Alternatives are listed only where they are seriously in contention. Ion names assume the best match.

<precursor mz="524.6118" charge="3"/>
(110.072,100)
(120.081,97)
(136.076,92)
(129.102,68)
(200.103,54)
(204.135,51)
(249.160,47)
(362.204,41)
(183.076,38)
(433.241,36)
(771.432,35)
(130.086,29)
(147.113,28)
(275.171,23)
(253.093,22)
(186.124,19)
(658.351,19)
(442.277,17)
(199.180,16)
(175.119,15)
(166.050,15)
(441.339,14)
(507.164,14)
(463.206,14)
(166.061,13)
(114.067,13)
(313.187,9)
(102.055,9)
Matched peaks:
110.072,H immonium
120.081,F immonium
129.102,y1-H2O
130.086,y1-NH3
147.113,y1
183.076,b2-NH3
186.124,y2-H2O
200.103,b2
204.135,y2
253.093,internal HD
275.171,y3
313.187,b3
362.204,y4
433.241,y5
First choice: AQIIHDSFNLASAGK
Match confidence: 99%
Molecular formula: C69H110N20O22; Calculated monoisotopic mass: 1570.8104 Da; Matched intensity: 65%; Bonds covered: 7 of 14; Protein: Aminopeptidase N (Anpep, P15684); Precursor neutral mass: 1570.814 Da; Residues the ladder does not order: A1-Q2, I4-L10

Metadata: The material is from Rattus norvegicus. Conditions of this sample: method: nanoLC-MS/MS, data-dependent acquisition, label-free. Protein digestion was performed with trypsin.